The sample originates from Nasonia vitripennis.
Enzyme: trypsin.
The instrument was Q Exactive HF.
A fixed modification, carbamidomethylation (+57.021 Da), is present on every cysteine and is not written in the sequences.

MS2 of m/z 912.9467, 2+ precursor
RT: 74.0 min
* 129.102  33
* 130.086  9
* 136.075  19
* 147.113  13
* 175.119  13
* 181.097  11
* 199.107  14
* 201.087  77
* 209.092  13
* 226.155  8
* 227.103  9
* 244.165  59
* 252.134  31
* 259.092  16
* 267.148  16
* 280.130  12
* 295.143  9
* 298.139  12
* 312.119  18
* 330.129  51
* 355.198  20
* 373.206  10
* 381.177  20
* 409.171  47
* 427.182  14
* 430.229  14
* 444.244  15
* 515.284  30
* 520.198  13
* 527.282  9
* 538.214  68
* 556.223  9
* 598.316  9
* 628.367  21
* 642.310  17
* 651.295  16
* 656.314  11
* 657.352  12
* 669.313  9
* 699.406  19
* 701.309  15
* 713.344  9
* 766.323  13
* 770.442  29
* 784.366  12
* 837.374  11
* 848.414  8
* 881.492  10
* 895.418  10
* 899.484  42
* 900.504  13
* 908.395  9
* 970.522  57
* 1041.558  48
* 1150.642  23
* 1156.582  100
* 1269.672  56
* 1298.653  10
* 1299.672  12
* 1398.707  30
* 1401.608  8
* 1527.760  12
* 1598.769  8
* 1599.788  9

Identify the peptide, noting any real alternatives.
#1 EPAEELDAAEAALAAEPK, confident, 99%

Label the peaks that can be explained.
y12: 1156.58
int AE: 201.09
b5-H2O: 538.21
y2: 244.17
y10: 970.52
y13: 1269.67
int AEE: 330.13
y11: 1041.56
b4-H2O: 409.17
y9: 899.48
y1-H2O: 129.10
y14: 1398.71
y5: 515.28
y8: 770.44
y6: 628.37
y3-H2O: 355.20
y7: 699.41
int AEE-H2O: 312.12
b6-H2O: 651.30
int EE: 259.09
y4: 444.24
a2: 199.11
b4: 427.18
b2-H2O: 209.09
b7-H2O: 766.32
y1: 147.11
b3-H2O: 280.13
y15: 1527.76
b3: 298.14
b8-H2O: 837.37
y3: 373.21
b2: 227.10
b9-H2O: 908.40
y1-NH3: 130.09
b6: 669.31
b5: 556.22
y16: 1598.77
y17++: 848.41
y2-H2O: 226.16

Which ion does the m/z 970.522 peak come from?
m/z 970.522: y10, the last 10 residues (AEAALAAEPK), charge 1+.

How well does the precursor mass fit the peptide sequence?
Error 0.0 ppm vs. calculated m/z 912.9467.

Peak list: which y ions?
y1, y2, y3, y4, y5, y6, y7, y8, y9, y10, y11, y12, y13, y14, y15, y16 and y17.